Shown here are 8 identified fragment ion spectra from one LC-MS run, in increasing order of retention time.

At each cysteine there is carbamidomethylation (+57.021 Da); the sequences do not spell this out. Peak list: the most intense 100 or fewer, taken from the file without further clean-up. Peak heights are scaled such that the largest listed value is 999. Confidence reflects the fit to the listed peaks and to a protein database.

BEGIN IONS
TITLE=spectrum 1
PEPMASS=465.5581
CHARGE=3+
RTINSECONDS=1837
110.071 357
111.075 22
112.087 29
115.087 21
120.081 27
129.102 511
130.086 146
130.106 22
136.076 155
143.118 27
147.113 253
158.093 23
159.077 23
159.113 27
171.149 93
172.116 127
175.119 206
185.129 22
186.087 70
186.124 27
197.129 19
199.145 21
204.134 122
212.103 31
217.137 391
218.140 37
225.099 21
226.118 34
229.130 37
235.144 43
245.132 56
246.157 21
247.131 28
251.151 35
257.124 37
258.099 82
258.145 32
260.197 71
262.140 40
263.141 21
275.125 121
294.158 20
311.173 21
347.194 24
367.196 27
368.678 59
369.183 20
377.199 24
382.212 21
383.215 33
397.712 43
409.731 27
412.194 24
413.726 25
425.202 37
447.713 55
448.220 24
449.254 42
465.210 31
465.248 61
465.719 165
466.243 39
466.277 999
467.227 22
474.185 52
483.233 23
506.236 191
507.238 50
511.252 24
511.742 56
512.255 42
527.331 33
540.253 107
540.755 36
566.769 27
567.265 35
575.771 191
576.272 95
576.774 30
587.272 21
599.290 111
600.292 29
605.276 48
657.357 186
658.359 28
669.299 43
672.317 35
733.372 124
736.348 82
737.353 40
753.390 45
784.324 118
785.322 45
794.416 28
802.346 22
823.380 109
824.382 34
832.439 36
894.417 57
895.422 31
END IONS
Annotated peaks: 175.119 [y1 +R]; 246.157 [y2 +A]; 383.215 [y3 +H]; 512.255 [y4 +E]; 599.290 [y5 +S]; 736.348 [y6 +H]; 368.678 [y6++]; 823.380 [y7 +S]; 412.194 [y7++]; 894.417 [y8 +A]; 447.713 [y8++]; 483.233 [y9++ +A]; 511.742 [y10++ +G]; 540.253 [y11++ +G]; 575.771 [y12++ +A]; 245.132 [b2 +MI]; 158.093 [y1-NH3]; 229.130 [y2-NH3]; 566.769 [y12-H2O++]; 217.137 [a2]; 186.087 [int. AGG]; 257.124 [int. AGGA]; 110.071 [imm H]; 112.087 [imm R-NH3]; 111.075 [imm H M+1]; 218.140 [a2 M+1]; 369.183 [y6++ M+1]; 540.755 [y11++ M+1]; 576.272 [y12++ M+1]; 576.774 [y12++ M+2]; 600.292 [y5 M+1]; 737.353 [y6 M+1]; 824.382 [y7 M+1]; 895.422 [y8 M+1]
Putative peptide: MIAGGAASHSEHAR (prob. 0.99)
Calculated monoisotopic mass: 1393.6521 Da | Intensity explained: 34% | Bond coverage: 12 of 13 | Neutral mass: 1393.652 Da

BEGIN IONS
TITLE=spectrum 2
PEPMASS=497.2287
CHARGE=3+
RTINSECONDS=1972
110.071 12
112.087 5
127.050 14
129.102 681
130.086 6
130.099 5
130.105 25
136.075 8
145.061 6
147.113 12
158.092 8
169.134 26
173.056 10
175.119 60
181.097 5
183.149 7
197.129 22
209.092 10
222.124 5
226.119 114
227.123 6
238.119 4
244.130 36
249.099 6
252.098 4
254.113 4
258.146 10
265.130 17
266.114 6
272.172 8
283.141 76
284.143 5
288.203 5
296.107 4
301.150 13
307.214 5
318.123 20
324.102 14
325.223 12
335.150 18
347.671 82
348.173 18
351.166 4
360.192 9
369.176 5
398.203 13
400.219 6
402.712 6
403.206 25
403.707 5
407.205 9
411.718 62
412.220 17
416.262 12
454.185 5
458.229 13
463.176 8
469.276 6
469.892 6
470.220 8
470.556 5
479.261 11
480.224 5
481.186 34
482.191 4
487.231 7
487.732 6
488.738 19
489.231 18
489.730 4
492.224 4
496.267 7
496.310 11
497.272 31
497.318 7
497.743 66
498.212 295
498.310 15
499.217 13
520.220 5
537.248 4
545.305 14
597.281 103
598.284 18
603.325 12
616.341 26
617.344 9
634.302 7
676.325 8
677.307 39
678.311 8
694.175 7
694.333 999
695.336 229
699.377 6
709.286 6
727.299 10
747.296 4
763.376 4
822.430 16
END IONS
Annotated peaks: 175.119 [y1 +R]; 288.203 [y2 +L]; 416.262 [y3 +Q]; 545.305 [y4 +E]; 616.341 [y5 +A]; 763.376 [y6 +M(ox)]; 727.299 [b7]; 158.092 [y1-NH3]; 699.377 [y6-CH4SO]; 249.099 [b2-NH3]; 709.286 [b7-H2O]; 110.071 [imm H]; 112.087 [imm R-NH3]; 617.344 [y5 M+1]
Putative peptide: QHESSSAM(ox)AEQLR (prob. 0.90)
Calculated monoisotopic mass: 1488.6627 Da | Intensity explained: 5% | Bond coverage: 6 of 12 | Neutral mass: 1488.664 Da

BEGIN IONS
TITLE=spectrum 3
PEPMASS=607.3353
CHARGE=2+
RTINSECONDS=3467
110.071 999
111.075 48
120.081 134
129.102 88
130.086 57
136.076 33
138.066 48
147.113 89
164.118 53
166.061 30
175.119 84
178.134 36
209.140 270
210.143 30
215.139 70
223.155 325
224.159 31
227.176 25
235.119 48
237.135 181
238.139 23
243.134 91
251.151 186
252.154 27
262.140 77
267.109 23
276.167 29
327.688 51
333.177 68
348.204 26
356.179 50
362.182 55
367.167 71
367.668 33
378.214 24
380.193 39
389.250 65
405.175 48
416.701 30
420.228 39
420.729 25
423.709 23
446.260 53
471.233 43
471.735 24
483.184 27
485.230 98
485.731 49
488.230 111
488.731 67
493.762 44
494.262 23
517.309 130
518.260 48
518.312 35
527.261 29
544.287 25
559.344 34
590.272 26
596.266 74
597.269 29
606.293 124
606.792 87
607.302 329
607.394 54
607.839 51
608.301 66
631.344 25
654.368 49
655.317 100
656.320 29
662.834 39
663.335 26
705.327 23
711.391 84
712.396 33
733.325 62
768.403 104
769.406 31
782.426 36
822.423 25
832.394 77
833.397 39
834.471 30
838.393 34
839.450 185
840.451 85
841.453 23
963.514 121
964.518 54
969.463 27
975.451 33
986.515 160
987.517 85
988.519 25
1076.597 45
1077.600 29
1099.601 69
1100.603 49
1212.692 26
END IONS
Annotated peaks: 147.113 [y1 +K]; 262.140 [y2 +D]; 333.177 [y3 +A]; 446.260 [y4 +L]; 559.344 [y5 +I]; 834.471 [y7 +FQ]; 963.514 [y8 +E]; 1076.597 [y9 +I]; 251.151 [b2 +HI]; 380.193 [b3 +E]; 527.261 [b4 +F]; 655.317 [b5 +Q]; 768.403 [b6 +I]; 129.102 [y1-H2O]; 130.086 [y1-NH3]; 362.182 [b3-H2O]; 223.155 [a2]; 215.139 [int. IE-CO]; 227.176 [int. IL]; 243.134 [int. IE]; 405.175 [int. EFQ]; 518.260 [int. IEFQ]; 110.071 [imm H]; 120.081 [imm F]; 111.075 [imm H M+1]; 224.159 [a2 M+1]; 252.154 [b2 M+1]; 656.320 [b5 M+1]; 769.406 [b6 M+1]; 964.518 [y8 M+1]; 1077.600 [y9 M+1]
Putative peptide: HIEFQILADK (prob. 0.99)
Calculated monoisotopic mass: 1212.6503 Da | Intensity explained: 43% | Bond coverage: 9 of 9 | Neutral mass: 1212.656 Da
Apparently also in the isolation window: HVHLSEEHIEILFGAGHQLTR, 4+, precursor 606.57. Ions: 175.119 [y1]; 237.135 [b2]; 276.167 [y2]; 389.250 [y3]; 517.309 [y4]; 654.368 [y5]; 711.391 [y6]; 782.426 [y7]; 832.394 [b7]; 839.450 [y8]; 986.515 [y9]; 1099.601 [y10]; 1212.692 [y11]

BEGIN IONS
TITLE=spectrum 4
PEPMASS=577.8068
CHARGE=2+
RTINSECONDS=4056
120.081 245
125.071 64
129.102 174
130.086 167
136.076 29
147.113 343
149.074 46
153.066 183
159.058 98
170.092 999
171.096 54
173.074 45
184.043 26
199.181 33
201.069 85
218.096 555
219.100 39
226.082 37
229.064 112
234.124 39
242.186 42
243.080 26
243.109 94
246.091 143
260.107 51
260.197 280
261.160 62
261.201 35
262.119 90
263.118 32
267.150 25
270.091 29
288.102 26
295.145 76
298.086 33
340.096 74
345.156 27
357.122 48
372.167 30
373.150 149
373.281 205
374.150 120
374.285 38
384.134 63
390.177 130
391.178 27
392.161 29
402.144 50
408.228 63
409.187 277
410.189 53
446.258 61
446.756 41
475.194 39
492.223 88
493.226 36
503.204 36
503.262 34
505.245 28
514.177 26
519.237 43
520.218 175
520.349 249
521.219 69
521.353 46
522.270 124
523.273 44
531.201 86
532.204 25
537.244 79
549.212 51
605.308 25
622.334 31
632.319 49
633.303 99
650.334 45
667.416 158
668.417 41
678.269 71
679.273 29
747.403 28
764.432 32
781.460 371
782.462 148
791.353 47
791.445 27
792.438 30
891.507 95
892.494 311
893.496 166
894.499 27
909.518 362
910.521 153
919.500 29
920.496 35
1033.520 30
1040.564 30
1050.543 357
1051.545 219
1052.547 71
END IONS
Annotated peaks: 147.113 [y1 +K]; 260.197 [y2 +L]; 373.281 [y3 +L]; 520.349 [y4 +F]; 667.416 [y5 +F]; 781.460 [y6 +N]; 909.518 [y7 +Q]; 1040.564 [y8 +M]; 246.091 [b2 +NM]; 129.102 [y1-H2O]; 130.086 [y1-NH3]; 242.186 [y2-H2O]; 764.432 [y6-NH3]; 892.494 [y7-NH3]; 229.064 [b2-NH3]; 357.122 [b3-NH3]; 218.096 [a2]; 234.124 [int. NF-CO]; 243.109 [int. QN]; 260.107 [int. MQ]; 261.160 [int. FL]; 262.119 [int. NF]; 267.150 [int. FF-CO]; 295.145 [int. FF]; 374.150 [int. MQN]; 390.177 [int. QNF]; 408.228 [int. FFL]; 409.187 [int. NFF]; 521.219 [int. MQNF]; 522.270 [int. NFFL]; 537.244 [int. QNFF]; 120.081 [imm F]; 219.100 [a2 M+1]; 261.201 [y2 M+1]; 374.285 [y3 M+1]; 391.178 [int. QNF M+1]; 410.189 [int. NFF M+1]; 521.353 [y4 M+1]; 523.273 [int. NFFL M+1]; 668.417 [y5 M+1]; 782.462 [y6 M+1]; 893.496 [y7-NH3 M+1]; 894.499 [y7-NH3 M+2]; 910.521 [y7 M+1]
Putative peptide: NMQNFFLLK (prob. 0.99)
Calculated monoisotopic mass: 1153.5954 Da | Intensity explained: 58% | Bond coverage: 8 of 8 | Neutral mass: 1153.599 Da

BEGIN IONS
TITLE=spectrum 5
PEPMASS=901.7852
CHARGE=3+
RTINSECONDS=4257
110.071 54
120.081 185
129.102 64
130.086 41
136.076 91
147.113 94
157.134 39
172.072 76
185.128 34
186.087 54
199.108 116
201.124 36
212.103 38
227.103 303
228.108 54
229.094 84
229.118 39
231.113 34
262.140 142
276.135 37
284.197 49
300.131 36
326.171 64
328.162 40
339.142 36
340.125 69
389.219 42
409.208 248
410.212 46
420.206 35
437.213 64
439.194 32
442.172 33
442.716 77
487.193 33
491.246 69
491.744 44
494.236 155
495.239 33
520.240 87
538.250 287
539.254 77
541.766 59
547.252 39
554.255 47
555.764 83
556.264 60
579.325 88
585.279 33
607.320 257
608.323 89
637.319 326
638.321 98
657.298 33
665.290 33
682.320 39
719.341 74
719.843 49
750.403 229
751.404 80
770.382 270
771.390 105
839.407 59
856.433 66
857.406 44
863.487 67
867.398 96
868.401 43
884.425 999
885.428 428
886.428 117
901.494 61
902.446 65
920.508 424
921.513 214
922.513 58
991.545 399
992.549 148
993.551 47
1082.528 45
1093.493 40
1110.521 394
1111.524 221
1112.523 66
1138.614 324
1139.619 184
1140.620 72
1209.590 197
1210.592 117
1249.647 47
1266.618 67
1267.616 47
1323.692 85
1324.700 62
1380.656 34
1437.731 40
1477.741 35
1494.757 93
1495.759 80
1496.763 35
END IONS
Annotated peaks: 147.113 [y1 +K]; 262.140 [y2 +D]; 409.208 [y3 +F]; 538.250 [y4 +E]; 637.319 [y5 +V]; 750.403 [y6 +I]; 863.487 [y7 +L]; 920.508 [y8 +G]; 991.545 [y9 +A]; 1138.614 [y10 +F]; 1323.692 [y12 +GQ]; 1437.731 [y13 +N]; 1494.757 [y14 +G]; 185.128 [b2 +AI]; 437.213 [b4 +DH]; 494.236 [b5 +G]; 607.320 [b6 +I]; 770.382 [b7 +Y]; 884.425 [b8 +N]; 442.716 [b8++]; 491.246 [b9++ +P]; 1110.521 [b10 +E]; 555.764 [b10++]; 1209.590 [b11 +V]; 1266.618 [b12 +G]; 1380.656 [b13 +N]; 719.341 [b14++ +G]; 129.102 [y1-H2O]; 130.086 [y1-NH3]; 520.240 [y4-H2O]; 1249.647 [y11-NH3]; 1477.741 [y14-NH3]; 867.398 [b8-NH3]; 1093.493 [b10-NH3]; 547.252 [b10-NH3++]; 682.320 [b13-NH3++]; 157.134 [a2]; 579.325 [a6]; 856.433 [a8]; 1082.528 [a10]; 172.072 [int. GN]; 186.087 [int. GQ]; 199.108 [int. PE-CO]; 201.124 [int. ID-CO]; 212.103 [int. NP]; 227.103 [int. PE]; 229.094 [int. GNG]; 229.118 [int. ID]; 276.135 [int. QF]; 284.197 [int. GLI]; 300.131 [int. NGQ]; 326.171 [int. PEV]; 328.162 [int. VGNG]; 389.219 [int. FAGL]; 554.255 [int. PEVGNG]; 110.071 [imm H]; 120.081 [imm F]; 136.076 [imm Y]; 228.108 [int. PE M+1]; 410.212 [y3 M+1]; 491.744 [b9++ M+1]; 495.239 [b5 M+1]; 539.254 [y4 M+1]; 556.264 [b10++ M+1]; 608.323 [b6 M+1]; 638.321 [y5 M+1]; 719.843 [b14++ M+1]; 751.404 [y6 M+1]; 771.390 [b7 M+1]; 868.401 [b8-NH3 M+1]; 885.428 [b8 M+1]; 886.428 [b8 M+2]; 921.513 [y8 M+1]; 922.513 [y8 M+2]; 992.549 [y9 M+1]; 993.551 [y9 M+2]; 1111.524 [b10 M+1]; 1112.523 [b10 M+2]; 1139.619 [y10 M+1]; 1140.620 [y10 M+2]; 1210.592 [b11 M+1]; 1267.616 [b12 M+1]; 1324.700 [y12 M+1]; 1495.759 [y14 M+1]; 1496.763 [y14 M+2]
Putative peptide: AIDHGIYNPEVGNGQFAGLIVEFDK (prob. 0.99)
Calculated monoisotopic mass: 2702.3340 Da | Intensity explained: 94% | Bond coverage: 22 of 24 | Neutral mass: 2702.334 Da

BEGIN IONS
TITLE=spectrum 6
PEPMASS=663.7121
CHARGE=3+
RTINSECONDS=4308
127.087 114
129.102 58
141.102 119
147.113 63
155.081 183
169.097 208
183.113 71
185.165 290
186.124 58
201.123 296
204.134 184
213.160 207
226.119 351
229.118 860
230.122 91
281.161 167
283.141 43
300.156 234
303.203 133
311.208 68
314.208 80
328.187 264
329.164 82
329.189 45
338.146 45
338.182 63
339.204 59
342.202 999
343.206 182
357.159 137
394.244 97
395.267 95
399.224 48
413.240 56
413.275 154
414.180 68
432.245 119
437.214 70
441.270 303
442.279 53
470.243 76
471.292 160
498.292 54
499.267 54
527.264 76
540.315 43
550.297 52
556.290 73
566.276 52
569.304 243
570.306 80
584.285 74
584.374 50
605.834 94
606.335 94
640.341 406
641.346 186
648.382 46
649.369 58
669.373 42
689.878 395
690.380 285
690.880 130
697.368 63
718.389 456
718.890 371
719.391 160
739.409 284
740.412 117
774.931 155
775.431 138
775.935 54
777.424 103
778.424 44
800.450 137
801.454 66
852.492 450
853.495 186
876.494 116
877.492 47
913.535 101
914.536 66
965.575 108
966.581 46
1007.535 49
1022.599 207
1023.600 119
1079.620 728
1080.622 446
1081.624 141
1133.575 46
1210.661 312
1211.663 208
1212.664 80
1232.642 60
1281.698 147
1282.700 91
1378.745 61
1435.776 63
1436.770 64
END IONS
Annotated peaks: 147.113 [y1 +K]; 204.134 [y2 +G]; 303.203 [y3 +V]; 432.245 [y4 +E]; 569.304 [y5 +H]; 640.341 [y6 +A]; 739.409 [y7 +V]; 852.492 [y8 +L]; 965.575 [y9 +I]; 1022.599 [y10 +G]; 1079.620 [y11 +G]; 540.315 [y11++]; 1210.661 [y12 +M]; 605.834 [y12++]; 1281.698 [y13 +A]; 1378.745 [y14 +P]; 689.878 [y14++]; 1435.776 [y15 +G]; 718.389 [y15++]; 774.931 [y16++ +I]; 229.118 [b2 +ID]; 342.202 [b3 +L]; 441.270 [b4 +V]; 129.102 [y1-H2O]; 186.124 [y2-H2O]; 201.123 [a2]; 314.208 [a3]; 413.275 [a4]; 127.087 [int. GP-CO]; 141.102 [int. PA-CO]; 155.081 [int. GP]; 169.097 [int. PA]; 185.165 [int. LV-CO]; 213.160 [int. LV]; 226.119 [int. GPA]; 328.187 [int. DLV]; 338.146 [int. AHE]; 339.204 [int. IGPA]; 357.159 [int. GPAM]; 414.180 [int. PAMGG]; 437.214 [int. VAHE]; 527.264 [int. PAMGGI]; 230.122 [b2 M+1]; 329.189 [int. DLV M+1]; 343.206 [b3 M+1]; 570.306 [y5 M+1]; 606.335 [y12++ M+1]; 641.346 [y6 M+1]; 690.380 [y14++ M+1]; 690.880 [y14++ M+2]; 718.890 [y15++ M+1]; 719.391 [y15++ M+2]; 740.412 [y7 M+1]; 775.431 [y16++ M+1]; 775.935 [y16++ M+2]; 853.495 [y8 M+1]; 966.581 [y9 M+1]; 1023.600 [y10 M+1]; 1080.622 [y11 M+1]; 1081.624 [y11 M+2]; 1211.663 [y12 M+1]; 1212.664 [y12 M+2]; 1282.700 [y13 M+1]; 1436.770 [y15 M+1]
Putative peptide: IDLVIGPAMGGILVAHEVGK (prob. 0.99)
Calculated monoisotopic mass: 1988.1129 Da | Intensity explained: 82% | Bond coverage: 18 of 19 | Neutral mass: 1988.114 Da
Apparently also in the isolation window: DLALISELPNIK, 2+, precursor 663.39. Ions: 300.156 [b3]; 413.240 [b4]; 471.292 [y4]; 584.374 [y5]; 800.450 [y7]; 913.535 [y8]

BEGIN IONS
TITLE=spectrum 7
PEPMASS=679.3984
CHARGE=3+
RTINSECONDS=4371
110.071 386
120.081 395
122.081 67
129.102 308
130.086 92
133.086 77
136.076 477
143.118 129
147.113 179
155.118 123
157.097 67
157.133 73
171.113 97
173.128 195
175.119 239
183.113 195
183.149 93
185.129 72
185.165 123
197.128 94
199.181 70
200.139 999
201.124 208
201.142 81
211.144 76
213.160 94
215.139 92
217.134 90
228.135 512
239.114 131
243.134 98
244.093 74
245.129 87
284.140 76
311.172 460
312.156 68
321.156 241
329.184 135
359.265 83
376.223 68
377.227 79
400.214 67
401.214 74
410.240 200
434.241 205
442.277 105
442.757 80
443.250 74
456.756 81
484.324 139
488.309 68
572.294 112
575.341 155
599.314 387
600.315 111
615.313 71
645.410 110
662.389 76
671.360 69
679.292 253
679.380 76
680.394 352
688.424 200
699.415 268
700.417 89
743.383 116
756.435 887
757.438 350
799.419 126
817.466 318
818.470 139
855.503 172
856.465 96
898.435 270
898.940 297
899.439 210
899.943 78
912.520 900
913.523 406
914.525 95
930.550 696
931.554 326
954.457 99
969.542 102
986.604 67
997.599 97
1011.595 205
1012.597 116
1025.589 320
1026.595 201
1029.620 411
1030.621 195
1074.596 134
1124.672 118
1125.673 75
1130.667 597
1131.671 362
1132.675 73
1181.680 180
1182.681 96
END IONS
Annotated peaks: 175.119 [y1 +R]; 442.277 [y4 +LGP]; 699.415 [y7 +GSI]; 756.435 [y8 +G]; 855.503 [y9 +V]; 1011.595 [y11 +VG]; 572.294 [b5]; 799.419 [b7 +NI]; 400.214 [b7++]; 456.756 [b8++ +L]; 1025.589 [b9 +L]; 1181.680 [b11 +VG]; 997.599 [a9]; 120.081 [imm F]; 700.417 [y7 M+1]; 757.438 [y8 M+1]; 1012.597 [y11 M+1]; 1026.595 [b9 M+1]; 1182.681 [b11 M+1]
Putative peptide: GNPFRNILLVGVGGSILGPR (prob. 0.99)
Calculated monoisotopic mass: 2035.1691 Da | Intensity explained: 21% | Bond coverage: 9 of 19 | Neutral mass: 2035.173 Da
Apparently also in the isolation window: NLTVLELSELVK, 2+, precursor 679.40. Ions: 147.113 [y1]; 228.135 [b2]; 329.184 [b3]; 359.265 [y3]; 488.309 [y4]; 575.341 [y5]; 688.424 [y6]; 817.466 [y7]; 930.550 [y8]; 1029.620 [y9]; 1130.667 [y10]

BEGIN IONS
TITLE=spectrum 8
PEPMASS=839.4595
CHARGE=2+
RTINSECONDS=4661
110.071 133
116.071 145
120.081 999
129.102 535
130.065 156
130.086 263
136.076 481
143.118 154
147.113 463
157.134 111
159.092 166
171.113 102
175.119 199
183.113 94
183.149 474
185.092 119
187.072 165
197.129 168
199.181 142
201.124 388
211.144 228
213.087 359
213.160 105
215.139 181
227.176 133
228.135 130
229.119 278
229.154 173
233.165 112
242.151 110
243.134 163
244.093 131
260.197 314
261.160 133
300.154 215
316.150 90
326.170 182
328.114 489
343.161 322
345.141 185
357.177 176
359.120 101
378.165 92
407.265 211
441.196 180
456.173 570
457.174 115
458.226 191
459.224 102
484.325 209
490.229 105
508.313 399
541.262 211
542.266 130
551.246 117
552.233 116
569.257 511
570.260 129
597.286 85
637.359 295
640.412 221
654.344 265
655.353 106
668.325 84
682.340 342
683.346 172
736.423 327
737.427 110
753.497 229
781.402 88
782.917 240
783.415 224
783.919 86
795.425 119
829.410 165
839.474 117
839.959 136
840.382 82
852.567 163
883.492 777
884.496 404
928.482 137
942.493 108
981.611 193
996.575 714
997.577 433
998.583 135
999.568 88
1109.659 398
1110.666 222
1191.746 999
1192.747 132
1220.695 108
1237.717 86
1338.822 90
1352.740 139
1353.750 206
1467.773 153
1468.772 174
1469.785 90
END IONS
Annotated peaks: 147.113 [y1 +K]; 260.197 [y2 +L]; 407.265 [y3 +F]; 508.313 [y4 +T]; 637.359 [y5 +E]; 736.423 [y6 +V]; 883.492 [y7 +F]; 996.575 [y8 +L]; 1109.659 [y9 +L]; 1237.717 [y10 +Q]; 1352.740 [y11 +D]; 1467.773 [y12 +D]; 782.917 [y13++ +P]; 211.144 [b2 +LP]; 326.170 [b3 +D]; 441.196 [b4 +D]; 569.257 [b5 +Q]; 682.340 [b6 +L]; 795.425 [b7 +L]; 942.493 [b8 +F]; 129.102 [y1-H2O]; 130.086 [y1-NH3]; 1220.695 [y10-NH3]; 551.246 [b5-H2O]; 552.233 [b5-NH3]; 183.149 [a2]; 541.262 [a5]; 654.344 [a6]; 328.114 [int. PDD]; 357.177 [int. DQL]; 359.120 [int. DDQ]; 378.165 [int. ETF]; 456.173 [int. PDDQ]; 120.081 [imm F]; 457.174 [int. PDDQ M+1]; 542.266 [a5 M+1]; 570.260 [b5 M+1]; 655.353 [a6 M+1]; 683.346 [b6 M+1]; 737.427 [y6 M+1]; 783.415 [y13++ M+1]; 783.919 [y13++ M+2]; 884.496 [y7 M+1]; 997.577 [y8 M+1]; 998.583 [y8 M+2]; 1110.666 [y9 M+1]; 1353.750 [y11 M+1]; 1468.772 [y12 M+1]; 1469.785 [y12 M+2]
Putative peptide: LPDDQLLFVETFLK (prob. 0.99)
Calculated monoisotopic mass: 1676.9025 Da | Intensity explained: 59% | Bond coverage: 13 of 13 | Neutral mass: 1676.904 Da

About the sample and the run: Proteolytic enzyme: trypsin. MS instrument: Orbitrap Exploris 480 | fragmentation: HCD.